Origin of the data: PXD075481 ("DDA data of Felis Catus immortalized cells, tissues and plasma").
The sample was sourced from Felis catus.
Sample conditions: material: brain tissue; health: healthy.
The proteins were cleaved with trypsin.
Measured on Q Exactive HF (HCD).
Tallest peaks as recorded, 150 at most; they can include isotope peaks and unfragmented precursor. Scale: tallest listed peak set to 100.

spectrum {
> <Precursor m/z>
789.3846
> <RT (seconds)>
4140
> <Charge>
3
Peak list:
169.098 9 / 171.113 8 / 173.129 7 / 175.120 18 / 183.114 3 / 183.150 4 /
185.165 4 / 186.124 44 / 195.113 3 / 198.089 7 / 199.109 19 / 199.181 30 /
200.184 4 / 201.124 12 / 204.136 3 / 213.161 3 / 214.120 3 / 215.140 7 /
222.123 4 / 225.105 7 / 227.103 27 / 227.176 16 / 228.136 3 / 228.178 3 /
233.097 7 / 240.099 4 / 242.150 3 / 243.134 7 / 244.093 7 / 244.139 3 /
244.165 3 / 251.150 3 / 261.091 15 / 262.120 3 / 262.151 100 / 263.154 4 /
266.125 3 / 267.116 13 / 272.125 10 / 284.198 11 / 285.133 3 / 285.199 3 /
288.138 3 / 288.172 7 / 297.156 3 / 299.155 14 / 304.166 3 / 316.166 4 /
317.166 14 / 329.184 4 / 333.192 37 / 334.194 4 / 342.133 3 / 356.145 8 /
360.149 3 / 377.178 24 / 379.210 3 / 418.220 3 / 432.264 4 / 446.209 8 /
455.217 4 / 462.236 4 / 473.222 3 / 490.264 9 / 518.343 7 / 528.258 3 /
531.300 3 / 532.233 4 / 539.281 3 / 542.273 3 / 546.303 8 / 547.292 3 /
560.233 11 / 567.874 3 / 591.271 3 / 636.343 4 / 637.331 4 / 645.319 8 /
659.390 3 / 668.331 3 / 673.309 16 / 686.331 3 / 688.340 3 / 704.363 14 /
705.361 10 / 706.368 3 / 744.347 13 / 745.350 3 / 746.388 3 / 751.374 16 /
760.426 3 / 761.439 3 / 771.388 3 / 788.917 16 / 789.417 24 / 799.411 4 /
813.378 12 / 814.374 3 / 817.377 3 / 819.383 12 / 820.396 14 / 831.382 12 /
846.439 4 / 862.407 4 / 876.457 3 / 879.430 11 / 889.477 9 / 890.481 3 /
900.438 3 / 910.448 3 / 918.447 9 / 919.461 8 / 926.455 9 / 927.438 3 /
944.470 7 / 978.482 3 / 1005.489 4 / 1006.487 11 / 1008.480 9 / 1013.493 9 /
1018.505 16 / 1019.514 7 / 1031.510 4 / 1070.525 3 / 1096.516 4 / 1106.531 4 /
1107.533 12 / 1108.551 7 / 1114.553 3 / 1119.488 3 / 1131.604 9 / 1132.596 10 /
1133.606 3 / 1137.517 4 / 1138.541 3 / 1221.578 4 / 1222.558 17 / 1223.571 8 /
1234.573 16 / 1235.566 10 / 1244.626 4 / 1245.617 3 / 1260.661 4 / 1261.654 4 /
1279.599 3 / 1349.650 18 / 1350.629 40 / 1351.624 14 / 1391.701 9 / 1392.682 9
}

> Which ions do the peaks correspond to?
y1 175.120, y2-H2O 244.139, y2 262.151, y2+i 263.154, int GAH 266.125, a2 267.116, int PEE 356.145, y3-NH3 360.149, y3 377.178, int GAHL 379.210, y4 490.264, a5 532.233, b5 560.233, y5 637.331, a6 645.319, b6 673.309, b7 744.347, b7+i 745.350, y6 751.374, b8-H2O 813.378, b8-H2O+i 814.374, b8 831.382, y7-NH3 862.407, y7 879.430, b9-H2O 926.455, b9 944.470, y8 1008.480, b10-H2O 1013.493, b10 1031.510, b20^2 1096.516, b11-H2O 1114.553, y9 1137.517, y10 1234.573, y10+i 1235.566

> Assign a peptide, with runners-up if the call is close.
MYGAHLASISTPEEQNFIN[+0.9840]SR - 0.99

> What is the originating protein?
Brevican core protein (BCAN, A0ABI7WQN2), residues 716 to 736.

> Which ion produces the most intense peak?
Ion: y2. m/z: 262.151. Corresponds to the last 2 residues (SR), charge 1+.

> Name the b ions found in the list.
b5, b6, b7, b8, b9, b10 and b20.